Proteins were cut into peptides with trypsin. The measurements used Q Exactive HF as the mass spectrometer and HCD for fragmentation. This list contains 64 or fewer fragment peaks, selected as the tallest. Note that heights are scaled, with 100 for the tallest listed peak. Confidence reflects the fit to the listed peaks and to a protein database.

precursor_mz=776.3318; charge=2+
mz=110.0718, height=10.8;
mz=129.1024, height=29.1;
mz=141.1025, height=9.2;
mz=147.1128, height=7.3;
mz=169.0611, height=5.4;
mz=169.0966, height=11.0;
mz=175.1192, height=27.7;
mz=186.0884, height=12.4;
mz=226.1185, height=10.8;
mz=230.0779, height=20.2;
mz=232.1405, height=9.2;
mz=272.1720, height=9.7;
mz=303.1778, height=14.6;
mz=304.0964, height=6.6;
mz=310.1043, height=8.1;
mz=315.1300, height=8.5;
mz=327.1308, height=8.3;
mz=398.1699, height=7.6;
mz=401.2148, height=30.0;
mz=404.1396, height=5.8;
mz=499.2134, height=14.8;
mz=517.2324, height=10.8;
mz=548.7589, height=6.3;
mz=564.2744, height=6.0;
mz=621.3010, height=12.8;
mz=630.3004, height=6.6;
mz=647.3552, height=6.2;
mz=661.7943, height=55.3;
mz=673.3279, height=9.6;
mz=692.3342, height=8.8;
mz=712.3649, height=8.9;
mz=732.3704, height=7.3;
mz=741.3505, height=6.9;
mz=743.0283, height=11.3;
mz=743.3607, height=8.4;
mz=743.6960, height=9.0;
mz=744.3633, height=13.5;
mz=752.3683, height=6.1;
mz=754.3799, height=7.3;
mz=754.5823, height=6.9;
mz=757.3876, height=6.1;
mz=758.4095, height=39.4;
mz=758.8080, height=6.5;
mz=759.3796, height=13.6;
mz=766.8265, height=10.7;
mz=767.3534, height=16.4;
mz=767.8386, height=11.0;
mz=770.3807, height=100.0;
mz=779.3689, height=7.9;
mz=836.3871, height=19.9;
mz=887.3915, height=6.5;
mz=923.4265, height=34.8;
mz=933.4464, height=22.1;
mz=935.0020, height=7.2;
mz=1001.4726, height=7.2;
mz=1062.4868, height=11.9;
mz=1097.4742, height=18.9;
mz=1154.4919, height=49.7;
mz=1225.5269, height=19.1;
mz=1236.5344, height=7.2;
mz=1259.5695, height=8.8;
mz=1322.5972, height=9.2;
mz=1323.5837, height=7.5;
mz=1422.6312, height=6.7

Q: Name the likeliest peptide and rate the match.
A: {"DNPAGC(pam)SGSAGYPER": "90%"}

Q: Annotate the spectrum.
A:
175.1192 y1
226.1185 int(PAG)
230.0779 b2
310.1043 b3-NH3
327.1308 b3
398.1699 b4
401.2148 y3
564.2744 y4
621.3010 y5
661.7943 y13 2+
692.3342 y6
779.3689 y7
836.3871 y8
923.4265 y9
1097.4742 y10
1154.4919 y11
1225.5269 y12

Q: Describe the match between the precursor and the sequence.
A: With a calculated m/z of 776.3283, the error comes to +4.6 ppm.

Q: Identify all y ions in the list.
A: y1, y3, y4, y5, y6, y7, y8, y9, y10, y11, y12 and y13.

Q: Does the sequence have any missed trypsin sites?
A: Count: 0.